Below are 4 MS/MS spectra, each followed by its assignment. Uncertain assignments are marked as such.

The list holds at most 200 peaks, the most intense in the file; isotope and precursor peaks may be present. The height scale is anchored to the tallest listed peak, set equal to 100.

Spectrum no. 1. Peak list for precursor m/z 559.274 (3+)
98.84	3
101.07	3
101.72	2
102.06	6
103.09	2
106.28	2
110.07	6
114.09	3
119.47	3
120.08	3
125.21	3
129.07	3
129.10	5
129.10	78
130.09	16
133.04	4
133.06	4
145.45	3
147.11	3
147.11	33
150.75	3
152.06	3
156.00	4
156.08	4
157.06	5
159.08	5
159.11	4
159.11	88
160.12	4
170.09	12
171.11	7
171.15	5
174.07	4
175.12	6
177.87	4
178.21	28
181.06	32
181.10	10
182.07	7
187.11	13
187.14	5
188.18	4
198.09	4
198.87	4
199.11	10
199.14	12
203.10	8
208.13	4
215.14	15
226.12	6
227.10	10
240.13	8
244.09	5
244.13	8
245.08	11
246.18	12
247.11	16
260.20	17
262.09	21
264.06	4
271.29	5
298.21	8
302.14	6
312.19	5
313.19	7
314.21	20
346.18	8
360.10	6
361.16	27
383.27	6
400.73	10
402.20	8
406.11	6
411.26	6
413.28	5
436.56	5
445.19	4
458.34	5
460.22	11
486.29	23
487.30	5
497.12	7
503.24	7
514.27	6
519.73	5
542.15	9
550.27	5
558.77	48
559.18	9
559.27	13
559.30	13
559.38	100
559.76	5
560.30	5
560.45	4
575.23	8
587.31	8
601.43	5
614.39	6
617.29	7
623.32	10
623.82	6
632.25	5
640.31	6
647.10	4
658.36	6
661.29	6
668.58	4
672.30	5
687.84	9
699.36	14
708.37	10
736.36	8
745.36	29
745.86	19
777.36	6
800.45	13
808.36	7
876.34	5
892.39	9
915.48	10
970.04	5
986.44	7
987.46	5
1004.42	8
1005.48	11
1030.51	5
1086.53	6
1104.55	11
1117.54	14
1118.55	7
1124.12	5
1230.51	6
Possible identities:
#1 SVDEKSDN[Deamidated]GEKPEIK, 99%
Mods: deamidation on N8; Elemental formula: C69H114N18O30; Calculated monoisotopic mass: 1674.7948 Da; Explained intensity: 33%
Labelled peaks:
- 147.11: y1
- 260.20: y2
- 486.29: y4
- 614.39: y5
- 800.45: y7
- 400.73: y7²⁺
- 915.48: y8
- 1030.51: y9
- 1117.54: y10
- 623.32: y11²⁺
- 687.84: y12²⁺
- 745.36: y13²⁺
- 187.11: b2
- 302.14: b3
- 129.10: y1-H2O
- 130.09: y1-NH3
- 550.27: y10-H2O²⁺
- 736.36: y13-H2O²⁺
- 159.11: a2
- 559.27: precursor³⁺
- 102.06: immonium E
- 160.12: a2 isotope
- 487.30: y4 isotope
- 623.82: y11²⁺ isotope
- 745.86: y13²⁺ isotope
- 1118.55: y10 isotope

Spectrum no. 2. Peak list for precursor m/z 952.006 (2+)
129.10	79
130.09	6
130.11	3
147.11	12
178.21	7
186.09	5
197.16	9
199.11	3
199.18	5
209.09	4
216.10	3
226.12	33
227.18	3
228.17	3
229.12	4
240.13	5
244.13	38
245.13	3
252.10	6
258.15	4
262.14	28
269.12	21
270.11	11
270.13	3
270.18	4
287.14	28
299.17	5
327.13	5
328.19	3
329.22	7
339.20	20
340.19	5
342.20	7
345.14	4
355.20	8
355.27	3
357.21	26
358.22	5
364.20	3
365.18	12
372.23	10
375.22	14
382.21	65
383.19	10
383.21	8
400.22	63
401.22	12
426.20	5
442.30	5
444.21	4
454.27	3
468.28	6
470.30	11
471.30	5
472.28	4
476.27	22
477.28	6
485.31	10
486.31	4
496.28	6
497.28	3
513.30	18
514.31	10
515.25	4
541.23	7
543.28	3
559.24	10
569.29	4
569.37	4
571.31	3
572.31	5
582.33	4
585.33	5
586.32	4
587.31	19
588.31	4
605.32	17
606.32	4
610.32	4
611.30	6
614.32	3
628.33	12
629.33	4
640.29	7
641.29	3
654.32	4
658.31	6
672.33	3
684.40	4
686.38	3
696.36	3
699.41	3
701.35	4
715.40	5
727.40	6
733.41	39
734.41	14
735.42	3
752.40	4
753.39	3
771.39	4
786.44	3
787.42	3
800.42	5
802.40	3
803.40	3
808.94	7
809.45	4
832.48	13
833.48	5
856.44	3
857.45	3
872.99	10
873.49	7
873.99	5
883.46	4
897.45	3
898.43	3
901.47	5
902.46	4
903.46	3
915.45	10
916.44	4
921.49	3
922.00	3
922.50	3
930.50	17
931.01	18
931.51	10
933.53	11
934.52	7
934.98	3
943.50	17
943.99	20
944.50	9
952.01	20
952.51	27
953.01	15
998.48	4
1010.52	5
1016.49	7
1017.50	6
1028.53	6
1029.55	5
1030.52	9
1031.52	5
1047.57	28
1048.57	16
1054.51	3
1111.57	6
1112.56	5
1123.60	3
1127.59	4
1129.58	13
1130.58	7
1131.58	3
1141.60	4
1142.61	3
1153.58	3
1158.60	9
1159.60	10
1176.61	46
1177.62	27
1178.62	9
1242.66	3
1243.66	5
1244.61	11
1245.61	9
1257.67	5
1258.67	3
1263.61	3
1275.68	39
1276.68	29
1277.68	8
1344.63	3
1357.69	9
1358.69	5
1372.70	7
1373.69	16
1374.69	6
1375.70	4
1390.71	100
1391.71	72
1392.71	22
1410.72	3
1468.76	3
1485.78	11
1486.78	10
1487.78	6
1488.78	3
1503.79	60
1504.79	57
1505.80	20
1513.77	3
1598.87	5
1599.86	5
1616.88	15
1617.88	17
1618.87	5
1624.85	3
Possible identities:
#1 [Acetyl]-DKLIDVENTVKETLDK at M+1, 99%
Mods: acetylation on the N-terminus; Elemental formula: C82H140N20O31; Calculated monoisotopic mass: 1900.9993 Da; Explained intensity: 55%
Labelled peaks:
- 147.11: y1
- 262.14: y2
- 375.22: y3
- 476.27: y4
- 605.32: y5
- 733.41: y6
- 832.48: y7
- 933.53: y8
- 1047.57: y9
- 1176.61: y10
- 1275.68: y11
- 1390.71: y12
- 1503.79: y13
- 752.40: y13²⁺
- 1616.88: y14
- 808.94: y14²⁺
- 872.99: y15²⁺
- 129.10: y1-H2O
- 130.09: y1-NH3
- 244.13: y2-H2O
- 357.21: y3-H2O
- 587.31: y5-H2O
- 715.40: y6-H2O
- 1158.60: y10-H2O
- 1257.67: y11-H2O
- 1372.70: y12-H2O
- 1373.69: y12-NH3
- 1485.78: y13-H2O
- 1598.87: y14-H2O
- 1599.86: y14-NH3
- 800.42: y14-NH3²⁺
- 258.15: a2
- 199.18: int LI-CO
- 216.10: int NT
- 227.18: int LI
- 228.17: int VK
- 229.12: int ID
- 327.13: int ENT-H2O
- 328.19: int IDV
- 329.22: int TVK
- 342.20: int LID
- 345.14: int ENT
- 355.27: int KLI
- 444.21: int VENT
- 470.30: int KLID
- 472.28: int KETL
- 130.11: y1-H2O isotope
- 245.13: y2-H2O isotope
- 358.22: y3-H2O isotope
- 471.30: int KLID isotope
- 477.28: y4 isotope
- 588.31: y5-H2O isotope
- 606.32: y5 isotope
- 734.41: y6 isotope
- 735.42: y6 2nd isotope
- 809.45: y14²⁺ isotope
- 833.48: y7 isotope
- 873.49: y15²⁺ isotope
- 873.99: y15²⁺ 2nd isotope
- 934.52: y8 isotope
- 1048.57: y9 isotope
- 1159.60: y10-H2O isotope
- 1177.62: y10 isotope
- 1178.62: y10 2nd isotope
- 1258.67: y11-H2O isotope
- 1276.68: y11 isotope
- 1277.68: y11 2nd isotope
- 1374.69: y12-NH3 isotope
- 1375.70: y12-NH3 2nd isotope
- 1391.71: y12 isotope
- 1392.71: y12 2nd isotope
- 1486.78: y13-H2O isotope
- 1487.78: y13-H2O 2nd isotope
- 1488.78: y13-H2O 3rd isotope
- 1504.79: y13 isotope
- 1505.80: y13 2nd isotope
- 1617.88: y14 isotope
- 1618.87: y14 2nd isotope

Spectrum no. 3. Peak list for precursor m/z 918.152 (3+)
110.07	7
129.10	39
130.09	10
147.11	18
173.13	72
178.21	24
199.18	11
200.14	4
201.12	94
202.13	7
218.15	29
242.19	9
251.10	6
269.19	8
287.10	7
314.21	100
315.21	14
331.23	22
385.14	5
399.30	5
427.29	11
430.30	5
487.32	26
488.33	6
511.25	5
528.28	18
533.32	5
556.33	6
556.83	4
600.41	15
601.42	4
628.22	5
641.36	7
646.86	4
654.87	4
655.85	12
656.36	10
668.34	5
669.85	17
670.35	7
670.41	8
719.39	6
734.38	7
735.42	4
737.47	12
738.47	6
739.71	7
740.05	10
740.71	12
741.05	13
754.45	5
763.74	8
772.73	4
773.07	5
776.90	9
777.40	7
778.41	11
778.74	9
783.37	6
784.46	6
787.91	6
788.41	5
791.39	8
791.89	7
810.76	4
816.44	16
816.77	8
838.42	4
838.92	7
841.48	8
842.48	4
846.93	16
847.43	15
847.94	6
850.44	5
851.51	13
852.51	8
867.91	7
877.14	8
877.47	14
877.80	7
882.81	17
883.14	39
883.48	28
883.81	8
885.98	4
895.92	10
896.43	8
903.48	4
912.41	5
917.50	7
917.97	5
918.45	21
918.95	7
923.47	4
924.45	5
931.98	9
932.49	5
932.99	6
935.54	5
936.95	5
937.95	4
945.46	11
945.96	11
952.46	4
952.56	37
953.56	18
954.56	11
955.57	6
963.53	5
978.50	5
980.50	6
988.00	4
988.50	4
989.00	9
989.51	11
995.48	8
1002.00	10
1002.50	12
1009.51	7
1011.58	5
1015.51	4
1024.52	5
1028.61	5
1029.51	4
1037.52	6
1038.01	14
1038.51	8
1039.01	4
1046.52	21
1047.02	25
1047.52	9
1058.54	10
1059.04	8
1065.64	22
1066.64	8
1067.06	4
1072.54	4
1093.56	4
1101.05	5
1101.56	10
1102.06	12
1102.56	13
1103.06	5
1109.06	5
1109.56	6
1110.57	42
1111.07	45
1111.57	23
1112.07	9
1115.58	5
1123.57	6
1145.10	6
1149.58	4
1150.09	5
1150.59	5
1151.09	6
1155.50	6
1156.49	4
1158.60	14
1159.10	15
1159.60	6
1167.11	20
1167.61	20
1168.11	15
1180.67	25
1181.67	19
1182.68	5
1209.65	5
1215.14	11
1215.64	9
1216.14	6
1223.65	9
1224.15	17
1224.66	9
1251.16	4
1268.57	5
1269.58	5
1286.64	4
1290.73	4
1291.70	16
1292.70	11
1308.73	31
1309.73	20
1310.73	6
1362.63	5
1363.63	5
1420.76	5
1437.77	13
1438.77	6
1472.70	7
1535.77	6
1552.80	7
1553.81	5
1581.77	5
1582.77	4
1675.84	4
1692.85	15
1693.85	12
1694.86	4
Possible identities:
#1 SILIK[Acetyl]DNGIGM[Oxidation]DEQDLTNHLGVIAK, 70%
#2 [Acetyl]-SILIKDNGIGM[Oxidation]DEQDLTNHLGVIAK, 20%
Same sequence; the site is what is uncertain.
Labelled peaks, taking the likeliest candidate:
- 147.11: y1
- 218.15: y2
- 331.23: y3
- 430.30: y4
- 487.32: y5
- 600.41: y6
- 737.47: y7
- 851.51: y8
- 952.56: y9
- 1065.64: y10
- 533.32: y10²⁺
- 1180.67: y11
- 1308.73: y12
- 654.87: y12²⁺
- 1437.77: y13
- 719.39: y13²⁺
- 1552.80: y14
- 776.90: y14²⁺
- 201.12: b2
- 314.21: b3
- 427.29: b4
- 129.10: y1-H2O
- 130.09: y1-NH3
- 200.14: y2-H2O
- 935.54: y9-NH3
- 1290.73: y12-H2O
- 1291.70: y12-NH3
- 1535.77: y14-NH3
- 1692.85: y16-CH4SO
- 173.13: a2
- 399.30: a4
- 287.10: int DNG
- 110.07: immonium H
- 202.13: b2 isotope
- 315.21: b3 isotope
- 488.33: y5 isotope
- 601.42: y6 isotope
- 738.47: y7 isotope
- 777.40: y14²⁺ isotope
- 852.51: y8 isotope
- 953.56: y9 isotope
- 954.56: y9 2nd isotope
- 955.57: y9 3rd isotope
- 1066.64: y10 isotope
- 1181.67: y11 isotope
- 1182.68: y11 2nd isotope
- 1292.70: y12-NH3 isotope
- 1309.73: y12 isotope
- 1310.73: y12 2nd isotope
- 1438.77: y13 isotope
- 1553.81: y14 isotope
- 1693.85: y16-CH4SO isotope
- 1694.86: y16-CH4SO 2nd isotope

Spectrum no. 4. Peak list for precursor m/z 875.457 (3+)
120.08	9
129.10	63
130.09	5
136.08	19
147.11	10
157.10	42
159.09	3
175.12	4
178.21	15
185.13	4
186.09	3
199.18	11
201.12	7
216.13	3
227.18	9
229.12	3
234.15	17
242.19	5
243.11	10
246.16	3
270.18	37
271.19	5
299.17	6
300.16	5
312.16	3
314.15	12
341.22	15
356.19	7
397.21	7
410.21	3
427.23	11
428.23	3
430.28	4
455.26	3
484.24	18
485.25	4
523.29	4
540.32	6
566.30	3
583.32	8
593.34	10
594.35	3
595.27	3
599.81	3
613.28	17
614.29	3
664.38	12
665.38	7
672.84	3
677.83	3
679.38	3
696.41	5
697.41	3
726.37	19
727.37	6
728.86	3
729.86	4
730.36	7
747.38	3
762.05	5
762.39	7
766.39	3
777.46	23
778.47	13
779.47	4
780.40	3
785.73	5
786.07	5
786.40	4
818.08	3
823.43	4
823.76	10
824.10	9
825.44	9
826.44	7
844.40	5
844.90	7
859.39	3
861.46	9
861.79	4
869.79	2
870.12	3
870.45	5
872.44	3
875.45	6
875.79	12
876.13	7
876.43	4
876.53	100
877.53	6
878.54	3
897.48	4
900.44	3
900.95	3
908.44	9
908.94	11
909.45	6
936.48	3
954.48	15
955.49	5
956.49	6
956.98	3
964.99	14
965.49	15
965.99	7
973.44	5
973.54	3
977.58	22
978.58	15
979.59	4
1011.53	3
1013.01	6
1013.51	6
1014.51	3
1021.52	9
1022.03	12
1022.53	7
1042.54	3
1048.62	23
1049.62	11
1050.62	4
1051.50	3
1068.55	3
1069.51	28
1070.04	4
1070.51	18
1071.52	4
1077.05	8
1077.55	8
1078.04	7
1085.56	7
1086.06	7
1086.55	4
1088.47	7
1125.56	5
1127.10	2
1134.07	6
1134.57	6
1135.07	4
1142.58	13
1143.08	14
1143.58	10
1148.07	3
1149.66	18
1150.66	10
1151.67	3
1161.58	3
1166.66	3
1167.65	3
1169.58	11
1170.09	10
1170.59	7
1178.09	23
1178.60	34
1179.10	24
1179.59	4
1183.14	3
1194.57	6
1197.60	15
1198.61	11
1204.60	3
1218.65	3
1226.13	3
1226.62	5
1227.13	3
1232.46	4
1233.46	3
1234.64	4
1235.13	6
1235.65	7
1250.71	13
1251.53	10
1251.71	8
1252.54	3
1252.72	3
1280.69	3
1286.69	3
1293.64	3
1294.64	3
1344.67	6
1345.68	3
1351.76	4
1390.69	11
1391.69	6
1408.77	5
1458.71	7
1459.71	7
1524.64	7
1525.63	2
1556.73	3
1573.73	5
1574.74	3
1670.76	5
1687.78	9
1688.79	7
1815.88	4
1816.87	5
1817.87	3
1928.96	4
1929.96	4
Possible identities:
#1 [Acetyl]-IIAN[Deamidated]QILKNDNFKDEVIESYSK, 90%
#2 [Acetyl]-IIANQILKNDNFKDEVIESYSK at M+1, 5%
Mods: acetylation on the N-terminus and deamidation on N4; Elemental formula: C117H186N28O40; Calculated monoisotopic mass: 2623.3381 Da; Explained intensity: 44%
Labelled peaks, taking the likeliest candidate:
- 147.11: y1
- 234.15: y2
- 397.21: y3
- 484.24: y4
- 613.28: y5
- 726.37: y6
- 825.44: y7
- 954.48: y8
- 1069.51: y9
- 1197.60: y10
- 1344.67: y11
- 672.84: y11²⁺
- 1458.71: y12
- 729.86: y12²⁺
- 1573.73: y13
- 1687.78: y14
- 844.40: y14²⁺
- 1815.88: y15
- 908.44: y15²⁺
- 1928.96: y16
- 964.99: y16²⁺
- 1021.52: y17²⁺
- 1085.56: y18²⁺
- 762.39: y19³⁺
- 786.07: y20³⁺
- 823.76: y21³⁺
- 1166.66: b10
- 1280.69: b11
- 129.10: y1-H2O
- 130.09: y1-NH3
- 216.13: y2-H2O
- 595.27: y5-H2O
- 936.48: y8-H2O
- 1051.50: y9-H2O
- 1556.73: y13-NH3
- 1670.76: y14-NH3
- 956.49: y16-NH3²⁺
- 1013.01: y17-NH3²⁺
- 1077.05: y18-NH3²⁺
- 1134.07: y19-H2O²⁺
- 1169.58: y20-H2O²⁺
- 1226.13: y21-H2O²⁺
- 869.79: precursor-NH3³⁺
- 875.45: precursor³⁺
- 300.16: int IAN[Deamidated]
- 120.08: immonium F
- 136.08: immonium Y
- 485.25: y4 isotope
- 614.29: y5 isotope
- 727.37: y6 isotope
- 786.40: y20³⁺ isotope
- 824.10: y21³⁺ isotope
- 826.44: y7 isotope
- 844.90: y14²⁺ isotope
- 870.12: precursor-NH3³⁺ isotope
- 870.45: precursor-NH3³⁺ 2nd isotope
- 875.79: precursor³⁺ isotope
- 876.13: precursor³⁺ 2nd isotope
- 908.94: y15²⁺ isotope
- 909.45: y15²⁺ 2nd isotope
- 955.49: y8 isotope
- 956.98: y16-NH3²⁺ isotope
- 965.49: y16²⁺ isotope
- 965.99: y16²⁺ 2nd isotope
- 1013.51: y17-NH3²⁺ isotope
- 1022.03: y17²⁺ isotope
- 1022.53: y17²⁺ 2nd isotope
- 1070.51: y9 isotope
- 1071.52: y9 2nd isotope
- 1077.55: y18-NH3²⁺ isotope
- 1078.04: y18-NH3²⁺ 2nd isotope
- 1086.06: y18²⁺ isotope
- 1086.55: y18²⁺ 2nd isotope
- 1134.57: y19-H2O²⁺ isotope
- 1135.07: y19-H2O²⁺ 2nd isotope
- 1167.65: b10 isotope
- 1170.09: y20-H2O²⁺ isotope
- 1170.59: y20-H2O²⁺ 2nd isotope
- 1198.61: y10 isotope
- 1226.62: y21-H2O²⁺ isotope
- 1227.13: y21-H2O²⁺ 2nd isotope
- 1345.68: y11 isotope
- 1459.71: y12 isotope
- 1574.74: y13 isotope
- 1688.79: y14 isotope
- 1816.87: y15 isotope
- 1817.87: y15 2nd isotope
- 1929.96: y16 isotope

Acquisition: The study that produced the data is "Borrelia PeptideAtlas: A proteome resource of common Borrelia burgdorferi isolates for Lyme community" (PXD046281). Species: Borreliella burgdorferi.